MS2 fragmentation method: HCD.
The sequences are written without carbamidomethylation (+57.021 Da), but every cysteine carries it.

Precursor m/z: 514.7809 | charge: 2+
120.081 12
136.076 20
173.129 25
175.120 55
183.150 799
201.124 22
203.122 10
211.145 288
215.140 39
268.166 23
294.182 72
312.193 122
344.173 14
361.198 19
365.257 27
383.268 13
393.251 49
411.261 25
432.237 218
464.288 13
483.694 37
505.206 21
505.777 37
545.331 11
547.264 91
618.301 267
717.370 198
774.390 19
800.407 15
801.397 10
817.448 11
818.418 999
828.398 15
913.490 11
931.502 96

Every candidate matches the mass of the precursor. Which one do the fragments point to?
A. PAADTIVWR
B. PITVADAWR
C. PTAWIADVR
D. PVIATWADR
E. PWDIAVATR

The answer is PITVADAWR, option B.

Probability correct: 0.99
Matched peaks:
173.129 → int. TV-CO
175.120 → y1
183.150 → a2
201.124 → int. TV
211.145 → b2
215.140 → int. IT
294.182 → b3-H2O
312.193 → b3
344.173 → y2-NH3
361.198 → y2
383.268 → a4
393.251 → b4-H2O
411.261 → b4
432.237 → y3
464.288 → b5-H2O
505.777 → prec-H2O(2+)
547.264 → y4
618.301 → y5
717.370 → y6
800.407 → y7-H2O
801.397 → y7-NH3
818.418 → y7
913.490 → y8-H2O
931.502 → y8